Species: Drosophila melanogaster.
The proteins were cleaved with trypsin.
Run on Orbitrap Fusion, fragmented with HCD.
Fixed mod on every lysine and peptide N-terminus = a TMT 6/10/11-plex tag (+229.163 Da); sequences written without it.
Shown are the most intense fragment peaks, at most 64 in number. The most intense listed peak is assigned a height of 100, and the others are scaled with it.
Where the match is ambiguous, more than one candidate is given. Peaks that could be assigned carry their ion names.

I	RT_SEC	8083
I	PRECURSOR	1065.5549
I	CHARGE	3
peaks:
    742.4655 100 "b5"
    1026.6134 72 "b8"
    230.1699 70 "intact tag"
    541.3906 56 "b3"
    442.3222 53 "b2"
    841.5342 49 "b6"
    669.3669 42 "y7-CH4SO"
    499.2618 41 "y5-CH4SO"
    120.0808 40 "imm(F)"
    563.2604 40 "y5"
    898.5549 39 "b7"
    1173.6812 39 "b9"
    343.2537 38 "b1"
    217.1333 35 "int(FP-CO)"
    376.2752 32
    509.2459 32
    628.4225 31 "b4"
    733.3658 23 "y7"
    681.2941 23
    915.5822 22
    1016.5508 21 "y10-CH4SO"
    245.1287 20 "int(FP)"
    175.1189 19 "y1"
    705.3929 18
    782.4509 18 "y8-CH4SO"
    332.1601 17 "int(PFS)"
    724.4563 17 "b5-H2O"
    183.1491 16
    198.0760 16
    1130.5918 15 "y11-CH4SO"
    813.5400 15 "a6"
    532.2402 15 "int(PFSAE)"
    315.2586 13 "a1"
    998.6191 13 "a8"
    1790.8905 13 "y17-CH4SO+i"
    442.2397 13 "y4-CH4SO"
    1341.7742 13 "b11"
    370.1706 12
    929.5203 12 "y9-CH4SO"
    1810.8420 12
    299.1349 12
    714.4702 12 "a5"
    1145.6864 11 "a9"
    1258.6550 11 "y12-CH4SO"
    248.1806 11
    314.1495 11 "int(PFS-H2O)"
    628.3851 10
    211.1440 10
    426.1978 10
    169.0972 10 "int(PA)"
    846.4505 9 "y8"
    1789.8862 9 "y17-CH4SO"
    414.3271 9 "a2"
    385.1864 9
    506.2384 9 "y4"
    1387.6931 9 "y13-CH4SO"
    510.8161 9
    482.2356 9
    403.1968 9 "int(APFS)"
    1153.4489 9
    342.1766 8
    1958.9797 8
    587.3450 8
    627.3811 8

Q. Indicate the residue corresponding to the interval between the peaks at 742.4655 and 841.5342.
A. The difference is 99.0687, which corresponds to valine (V), residue mass 99.0684.

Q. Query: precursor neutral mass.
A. 3193.643 Da, from (m/z − 1.00728) × 3.

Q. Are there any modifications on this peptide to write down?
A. Yes, this peptide carries oxidation on M26.

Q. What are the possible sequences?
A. LVVSNVGQFPAPFSAEQNSFLGLGPM(ox)SR (almost certain, 99%)

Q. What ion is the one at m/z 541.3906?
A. The peak at m/z 541.3906 is the ion b3, which here means the first 3 residues (LVV), charge 1+.

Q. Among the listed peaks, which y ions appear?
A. y1, y4, y5, y7 and y8.

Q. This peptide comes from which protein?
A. LD05247p (Dmel\CG8839, Q7K2E1), residues 245 to 272.